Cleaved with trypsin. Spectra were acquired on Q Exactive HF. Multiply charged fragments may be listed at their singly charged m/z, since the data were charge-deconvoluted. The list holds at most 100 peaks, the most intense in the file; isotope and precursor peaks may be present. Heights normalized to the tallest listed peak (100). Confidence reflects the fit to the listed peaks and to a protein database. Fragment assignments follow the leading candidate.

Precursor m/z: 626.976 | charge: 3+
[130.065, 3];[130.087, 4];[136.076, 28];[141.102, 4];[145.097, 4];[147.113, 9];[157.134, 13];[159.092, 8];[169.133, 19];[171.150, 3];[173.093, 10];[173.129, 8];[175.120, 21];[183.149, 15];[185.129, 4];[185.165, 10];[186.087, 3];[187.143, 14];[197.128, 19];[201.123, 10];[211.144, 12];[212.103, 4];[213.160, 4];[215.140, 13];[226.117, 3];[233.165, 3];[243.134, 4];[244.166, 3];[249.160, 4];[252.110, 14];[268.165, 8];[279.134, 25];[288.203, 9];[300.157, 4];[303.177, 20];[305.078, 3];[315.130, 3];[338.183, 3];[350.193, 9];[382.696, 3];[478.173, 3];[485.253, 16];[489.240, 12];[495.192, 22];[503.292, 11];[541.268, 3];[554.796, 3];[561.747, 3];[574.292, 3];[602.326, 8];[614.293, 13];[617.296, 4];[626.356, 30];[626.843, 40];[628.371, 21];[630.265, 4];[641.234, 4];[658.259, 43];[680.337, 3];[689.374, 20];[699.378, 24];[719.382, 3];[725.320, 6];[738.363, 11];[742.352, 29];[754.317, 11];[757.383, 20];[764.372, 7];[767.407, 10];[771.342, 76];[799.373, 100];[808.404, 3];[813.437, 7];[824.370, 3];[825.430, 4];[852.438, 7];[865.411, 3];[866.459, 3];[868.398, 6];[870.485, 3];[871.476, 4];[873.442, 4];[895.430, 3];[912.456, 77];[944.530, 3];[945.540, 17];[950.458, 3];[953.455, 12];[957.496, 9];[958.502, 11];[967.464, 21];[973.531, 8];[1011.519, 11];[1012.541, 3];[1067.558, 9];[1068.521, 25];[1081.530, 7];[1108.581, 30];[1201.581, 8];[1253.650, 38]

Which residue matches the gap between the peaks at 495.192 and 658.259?
A difference of 163.067 is observed; it matches tyrosine (Y), residue mass 163.063.

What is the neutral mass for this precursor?
1877.906 Da = 3 × (m/z − 1.00728).

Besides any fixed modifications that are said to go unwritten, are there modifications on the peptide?
Nope.

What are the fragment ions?
y1 (175.120), y2 (338.183), y3 (485.253), y4 (614.293), y5 (742.352), y6 (799.373), y7 (912.456), y8 (1011.519), y9 (1108.581), y9 2+ (554.796), y12 2+ (757.383), b2 (252.110), b4 (495.192), b5 (658.259), b6 (771.342), b7 (868.398), b8 (967.464), y5-NH3 (725.320), y7-NH3 (895.430), y10-H2O 2+ (602.326), b4-NH3 (478.173), b5-NH3 (641.234), b6-NH3 (754.317), a5 (630.265), int(PV-CO) (169.133), int(LP-CO) (183.149), int(VI-CO) (185.165), int(GQ) (186.087), int(PV) (197.128), int(LP) (211.144), int(VI) (213.160), int(GQE) (315.130), imm. Y (136.076)

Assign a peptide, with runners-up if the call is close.
NHNEYLPVIGQEFYR (confident)

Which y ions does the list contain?
y1, y2, y3, y4, y5, y6, y7, y8, y9 and y12.

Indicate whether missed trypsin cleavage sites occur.
Count: 0.

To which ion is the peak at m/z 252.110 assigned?
The peak at m/z 252.110 is the ion b2, which here means the first 2 residues (NH), charge 1+.

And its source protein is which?
Probable alpha/beta-glucosidase agdC (SMACR_08332, A0A8S8ZNX0), residues 678 to 692.